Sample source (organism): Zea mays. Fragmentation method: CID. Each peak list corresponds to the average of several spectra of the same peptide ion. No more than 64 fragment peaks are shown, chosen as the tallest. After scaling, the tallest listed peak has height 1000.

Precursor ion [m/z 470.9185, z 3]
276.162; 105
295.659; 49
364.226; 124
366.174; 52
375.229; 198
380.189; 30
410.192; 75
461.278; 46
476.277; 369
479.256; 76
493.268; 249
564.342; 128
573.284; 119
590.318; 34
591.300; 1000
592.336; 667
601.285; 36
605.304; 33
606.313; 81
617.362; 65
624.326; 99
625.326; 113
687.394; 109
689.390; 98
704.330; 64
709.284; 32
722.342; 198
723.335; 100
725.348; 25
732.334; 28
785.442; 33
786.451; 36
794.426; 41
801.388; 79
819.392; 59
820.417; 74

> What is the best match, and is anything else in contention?
ILHEVPMDTVTR (prob. 0.99)

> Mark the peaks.
276.162  y2
364.226  b3
366.174  internal-HEV
375.229  y3
380.189  internal-LHE
410.192  y7^2
476.277  y4
479.256  internal-LHEV
493.268  b4
564.342  a5
573.284  y5-18
591.300  y5
592.336  b5
689.390  b6
704.330  y6-18
722.342  y6
723.335  y6+i
801.388  y7-18
819.392  y7
820.417  b7

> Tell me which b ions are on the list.
b3, b4, b5, b6 and b7.

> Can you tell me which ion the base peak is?
Ion: y5. m/z: 591.300. Corresponds to the last 5 residues (DTVTR), charge 1+.

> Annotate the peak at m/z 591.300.
What appears at m/z 591.300 is y5, namely the last 5 residues (DTVTR), charge 1+.

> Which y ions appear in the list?
y2, y3, y4, y5, y6 and y7.